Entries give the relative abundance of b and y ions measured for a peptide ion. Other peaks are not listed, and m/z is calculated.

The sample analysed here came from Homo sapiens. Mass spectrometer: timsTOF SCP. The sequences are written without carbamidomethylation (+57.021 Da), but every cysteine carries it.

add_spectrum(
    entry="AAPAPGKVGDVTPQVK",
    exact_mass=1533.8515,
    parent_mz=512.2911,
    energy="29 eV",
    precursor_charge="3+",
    mz_values=np.array([374.240,471.293,482.267,535.814,564.325,572.340,581.317,612.851,648.370,671.409,696.896,786.436,843.457,942.525,1127.642]),
    intensity_values=np.array([0.24,0.19,0.24,0.30,0.16,0.26,0.02,1.00,0.25,0.16,0.29,0.17,0.22,0.29,0.21]),
    assignment=["y3","y4","b11++","y10++","y11++","y5","b13++","y12++","y13++","y6","y14++","y7","y8","y9","y11"]
)

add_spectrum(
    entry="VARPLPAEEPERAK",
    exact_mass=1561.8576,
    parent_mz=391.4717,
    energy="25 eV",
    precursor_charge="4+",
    mz_values=np.array([269.179,300.677,327.214,374.251,424.267,465.238,503.294,513.764,537.351,600.346,705.441,729.389,834.483,858.432,929.469]),
    intensity_values=np.array([0.21,0.21,0.13,0.20,0.11,0.08,0.14,0.10,0.30,1.00,0.08,0.14,0.08,0.31,0.25]),
    assignment=["b5++","y5++","b3","y3","b4","y8++","y4","y9++","b5","y5","b7","y6","b8","y7","y8"]
)

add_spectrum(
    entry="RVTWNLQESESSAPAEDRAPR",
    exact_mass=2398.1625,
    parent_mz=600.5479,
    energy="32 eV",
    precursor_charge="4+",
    mz_values=np.array([272.156,272.172,329.177,357.224,407.712,456.238,491.757,499.310,514.270,535.273,543.304,578.789,643.310,657.347,686.826,751.348,770.431,815.377,898.489]),
    intensity_values=np.array([0.93,0.70,0.60,0.37,0.64,0.60,0.53,0.28,0.63,0.56,0.44,0.96,0.31,0.70,1.00,0.48,0.50,0.62,0.32]),
    assignment=["b4++","y2","b5++","b3","y7++","y8++","y9++","y4","b8++","y10++","b4","y11++","y12++","b5","y13++","y14++","b6","y15++","b7"]
)

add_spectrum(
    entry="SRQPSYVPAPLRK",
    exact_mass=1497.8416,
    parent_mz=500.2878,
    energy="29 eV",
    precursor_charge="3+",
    mz_values=np.array([257.179,341.224,372.199,416.298,513.351,556.284,681.441,719.347,818.416]),
    intensity_values=np.array([0.46,0.55,0.26,0.63,0.12,0.55,1.00,0.35,0.36]),
    assignment=["y4++","y6++","b3","y3","y4","b5","y6","b6","b7"]
)

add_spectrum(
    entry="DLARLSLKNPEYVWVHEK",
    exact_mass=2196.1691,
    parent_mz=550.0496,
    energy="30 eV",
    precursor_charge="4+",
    mz_values=np.array([413.214,456.257,512.283,619.349,656.373,698.362,700.880,750.414,769.457,871.467,897.552,960.494]),
    intensity_values=np.array([0.61,0.71,0.38,1.00,0.40,0.39,0.57,0.52,0.60,0.34,0.22,0.42]),
    assignment=["y3","b4","y4","b11++","b6","y5","b12++","b13++","b7","y14++","b8","y7"]
)

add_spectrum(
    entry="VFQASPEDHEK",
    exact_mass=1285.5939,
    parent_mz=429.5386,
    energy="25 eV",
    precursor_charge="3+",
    mz_values=np.array([247.144,375.203,377.672,413.214,421.188,446.240,520.736,528.241,533.272,657.284,754.337,841.369,912.406]),
    intensity_values=np.array([0.30,0.55,1.00,0.41,0.54,0.32,0.52,0.36,0.42,0.62,0.54,0.48,0.23]),
    assignment=["b2","b3","y6++","y3","y7++","b4","y9++","y4","b5","y5","y6","y7","y8"]
)

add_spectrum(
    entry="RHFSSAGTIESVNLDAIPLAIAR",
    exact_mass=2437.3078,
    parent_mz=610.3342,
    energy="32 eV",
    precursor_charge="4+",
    mz_values=np.array([215.642,246.156,294.167,320.711,359.240,372.183,422.707,430.277,441.236,479.249,543.361,543.770,587.286,636.820,640.414,686.337,693.842,743.358,753.498,807.897,824.535,843.416,844.406,939.562,957.490,1086.533]),
    intensity_values=np.array([0.06,0.82,0.81,0.77,0.45,0.69,0.78,0.70,0.44,0.68,0.61,0.83,0.75,1.00,0.71,0.38,0.76,0.30,0.43,0.65,0.43,0.61,0.35,0.23,0.63,0.32]),
    assignment=["y4++","y2","b2","y6++","y3","b7++","b8++","y4","b3","b9++","y5","b10++","b11++","b12++","y6","b6","b13++","b7","y7","b15++","y8","b16++","b8","y9","b9","b10"]
)

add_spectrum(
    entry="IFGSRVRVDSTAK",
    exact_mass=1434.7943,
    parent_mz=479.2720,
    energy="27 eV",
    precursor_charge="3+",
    mz_values=np.array([218.150,406.230,438.251,515.793,516.301,559.309,588.328,609.833,645.352,661.862,816.484,1289.696]),
    intensity_values=np.array([0.40,0.21,0.21,0.15,0.28,0.46,0.42,1.00,0.46,0.36,0.40,0.10]),
    assignment=["y2","y4","y8++","b9++","y9++","b10++","y11++","b11++","b12++","y12++","b7","b12"]
)

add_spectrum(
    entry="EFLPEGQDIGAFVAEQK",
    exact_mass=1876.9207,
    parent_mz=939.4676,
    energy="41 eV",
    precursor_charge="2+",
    mz_values=np.array([277.118,390.202,404.214,475.251,574.320,721.388,792.425,849.446,916.405,962.531,1029.489,1077.557,1262.638,1304.616]),
    intensity_values=np.array([0.65,1.00,0.77,0.48,0.55,0.60,0.62,0.19,0.36,0.22,0.49,0.10,0.39,0.24]),
    assignment=["b2","b3","y3","y4","y5","y6","y7","y8","b8","y9","b9","y10","y12","b12"]
)

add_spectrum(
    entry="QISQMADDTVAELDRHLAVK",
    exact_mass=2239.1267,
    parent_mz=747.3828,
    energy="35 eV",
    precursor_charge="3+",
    mz_values=np.array([317.218,457.241,567.361,625.864,733.902,826.934,892.454,956.483,999.999,1151.653]),
    intensity_values=np.array([0.79,0.60,0.52,0.59,0.63,0.92,1.00,0.48,0.67,0.33]),
    assignment=["y3","b4","y5","y11++","y13++","y15++","y16++","y17++","y18++","y10"]
)